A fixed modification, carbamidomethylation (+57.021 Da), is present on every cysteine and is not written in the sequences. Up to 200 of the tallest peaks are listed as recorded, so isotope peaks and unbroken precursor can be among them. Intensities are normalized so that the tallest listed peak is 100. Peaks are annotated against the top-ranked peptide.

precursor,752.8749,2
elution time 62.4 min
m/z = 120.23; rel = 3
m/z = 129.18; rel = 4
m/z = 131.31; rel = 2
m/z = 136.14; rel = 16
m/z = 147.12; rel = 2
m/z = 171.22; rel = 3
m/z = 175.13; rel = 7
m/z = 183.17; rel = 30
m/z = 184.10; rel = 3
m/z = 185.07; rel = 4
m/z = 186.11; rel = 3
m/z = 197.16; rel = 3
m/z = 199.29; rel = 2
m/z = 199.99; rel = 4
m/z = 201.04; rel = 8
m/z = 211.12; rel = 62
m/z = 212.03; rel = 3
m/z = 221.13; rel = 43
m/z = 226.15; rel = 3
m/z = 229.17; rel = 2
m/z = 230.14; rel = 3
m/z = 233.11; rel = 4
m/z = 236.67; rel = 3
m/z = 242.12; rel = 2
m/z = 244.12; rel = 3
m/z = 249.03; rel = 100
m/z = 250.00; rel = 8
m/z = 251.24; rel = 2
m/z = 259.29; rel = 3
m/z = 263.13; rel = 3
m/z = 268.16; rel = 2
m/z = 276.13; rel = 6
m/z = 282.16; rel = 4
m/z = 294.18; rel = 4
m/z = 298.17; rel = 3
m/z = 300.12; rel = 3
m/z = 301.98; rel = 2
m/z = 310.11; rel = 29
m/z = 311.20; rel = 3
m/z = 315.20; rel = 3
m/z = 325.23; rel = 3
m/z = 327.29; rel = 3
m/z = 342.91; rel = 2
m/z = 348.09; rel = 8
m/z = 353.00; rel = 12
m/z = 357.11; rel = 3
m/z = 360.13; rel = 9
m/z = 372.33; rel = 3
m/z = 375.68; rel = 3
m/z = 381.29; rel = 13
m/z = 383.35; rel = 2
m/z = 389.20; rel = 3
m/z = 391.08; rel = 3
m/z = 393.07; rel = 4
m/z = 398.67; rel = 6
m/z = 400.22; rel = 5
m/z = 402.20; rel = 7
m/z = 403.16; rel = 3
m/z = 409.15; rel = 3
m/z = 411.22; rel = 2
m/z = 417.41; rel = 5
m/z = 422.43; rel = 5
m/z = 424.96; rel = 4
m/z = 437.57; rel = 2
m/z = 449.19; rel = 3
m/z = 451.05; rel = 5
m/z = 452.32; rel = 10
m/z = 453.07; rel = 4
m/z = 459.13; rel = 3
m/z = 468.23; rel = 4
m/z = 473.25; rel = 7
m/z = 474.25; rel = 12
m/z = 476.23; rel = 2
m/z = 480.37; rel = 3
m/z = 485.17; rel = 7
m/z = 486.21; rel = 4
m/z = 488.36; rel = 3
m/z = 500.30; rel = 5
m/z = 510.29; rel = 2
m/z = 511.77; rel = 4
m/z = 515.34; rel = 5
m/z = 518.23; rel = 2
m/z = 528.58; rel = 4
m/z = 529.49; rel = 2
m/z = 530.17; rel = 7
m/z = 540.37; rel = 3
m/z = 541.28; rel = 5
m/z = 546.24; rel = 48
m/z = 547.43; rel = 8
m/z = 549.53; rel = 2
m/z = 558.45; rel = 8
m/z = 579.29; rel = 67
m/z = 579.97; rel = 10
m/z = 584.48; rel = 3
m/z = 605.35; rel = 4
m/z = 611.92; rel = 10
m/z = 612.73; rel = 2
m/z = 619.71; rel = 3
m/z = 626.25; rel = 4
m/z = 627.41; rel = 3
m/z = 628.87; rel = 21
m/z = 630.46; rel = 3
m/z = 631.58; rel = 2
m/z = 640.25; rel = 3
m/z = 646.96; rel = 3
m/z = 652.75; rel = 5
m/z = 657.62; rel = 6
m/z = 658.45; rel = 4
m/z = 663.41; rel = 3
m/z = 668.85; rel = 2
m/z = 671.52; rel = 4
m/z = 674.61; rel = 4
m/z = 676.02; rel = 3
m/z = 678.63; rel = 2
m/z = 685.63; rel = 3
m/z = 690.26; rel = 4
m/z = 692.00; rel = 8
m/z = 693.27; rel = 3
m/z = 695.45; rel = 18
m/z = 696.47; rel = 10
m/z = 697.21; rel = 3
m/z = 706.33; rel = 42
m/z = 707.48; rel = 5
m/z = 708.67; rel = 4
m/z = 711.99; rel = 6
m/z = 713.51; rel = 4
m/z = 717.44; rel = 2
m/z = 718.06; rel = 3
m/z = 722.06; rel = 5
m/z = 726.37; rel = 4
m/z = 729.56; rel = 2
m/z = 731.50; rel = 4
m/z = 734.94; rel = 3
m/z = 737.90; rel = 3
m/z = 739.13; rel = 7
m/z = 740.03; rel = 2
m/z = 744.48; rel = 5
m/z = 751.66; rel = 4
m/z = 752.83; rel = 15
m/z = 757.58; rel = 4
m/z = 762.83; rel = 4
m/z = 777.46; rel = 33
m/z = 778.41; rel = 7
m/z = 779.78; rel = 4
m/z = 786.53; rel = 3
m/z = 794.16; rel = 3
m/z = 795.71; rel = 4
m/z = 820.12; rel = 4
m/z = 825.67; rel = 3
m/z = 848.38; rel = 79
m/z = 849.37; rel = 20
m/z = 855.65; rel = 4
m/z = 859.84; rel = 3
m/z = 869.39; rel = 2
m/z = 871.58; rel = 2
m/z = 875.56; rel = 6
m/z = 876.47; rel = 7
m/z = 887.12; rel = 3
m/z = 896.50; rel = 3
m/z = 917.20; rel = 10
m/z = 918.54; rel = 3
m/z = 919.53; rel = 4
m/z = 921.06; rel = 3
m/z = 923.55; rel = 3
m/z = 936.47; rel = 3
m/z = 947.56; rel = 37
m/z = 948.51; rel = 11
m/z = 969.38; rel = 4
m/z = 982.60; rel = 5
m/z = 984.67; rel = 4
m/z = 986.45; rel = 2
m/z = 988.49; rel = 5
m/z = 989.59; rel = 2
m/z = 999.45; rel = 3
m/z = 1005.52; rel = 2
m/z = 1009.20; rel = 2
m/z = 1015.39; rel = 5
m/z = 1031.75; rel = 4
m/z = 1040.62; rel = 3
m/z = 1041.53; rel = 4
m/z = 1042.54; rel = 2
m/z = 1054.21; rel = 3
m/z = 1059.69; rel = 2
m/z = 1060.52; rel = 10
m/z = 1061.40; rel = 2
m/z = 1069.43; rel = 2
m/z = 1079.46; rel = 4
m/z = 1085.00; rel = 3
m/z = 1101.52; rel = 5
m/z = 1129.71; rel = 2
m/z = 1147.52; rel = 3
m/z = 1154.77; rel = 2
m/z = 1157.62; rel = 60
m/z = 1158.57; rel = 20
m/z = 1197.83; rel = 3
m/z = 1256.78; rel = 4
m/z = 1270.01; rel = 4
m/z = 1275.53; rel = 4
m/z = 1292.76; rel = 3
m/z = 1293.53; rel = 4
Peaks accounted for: 175.13 -> y1 +R; 449.19 -> y4 +GCG; 546.24 -> y5 +P; 706.33 -> y6 +C; 777.46 -> y7 +A; 848.38 -> y8 +A; 947.56 -> y9 +V; 474.25 -> y9++; 1060.52 -> y10 +L; 1157.62 -> y11 +P; 579.29 -> y11++; 628.87 -> y12++ +V; 249.03 -> b2 +TF; 558.45 -> b5 +VPL; 540.37 -> b5-H2O; 221.13 -> a2; 547.43 -> y5 iso1; 707.48 -> y6 iso1; 778.41 -> y7 iso1; 849.37 -> y8 iso1; 948.51 -> y9 iso1; 1061.40 -> y10 iso1; 1158.57 -> y11 iso1
Candidate: TFVPLVAACPGCGR
Confidence in the match: 0.99
Mods: only the fixed ones
Molecular formula: C65H105N19O18S2
Calculated monoisotopic mass: 1503.7326 Da
Order taken from the database: T1-F2, G11-G13

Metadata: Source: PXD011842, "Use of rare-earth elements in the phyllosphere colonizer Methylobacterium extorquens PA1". The origin of the sample is Methylorubrum extorquens PA1. Sample details: strain: PA1; material: bacterial cells. The protease used was trypsin. These are HCD spectra acquired on Orbitrap Fusion. MS2 resolution: low (0.5 m/z tolerance).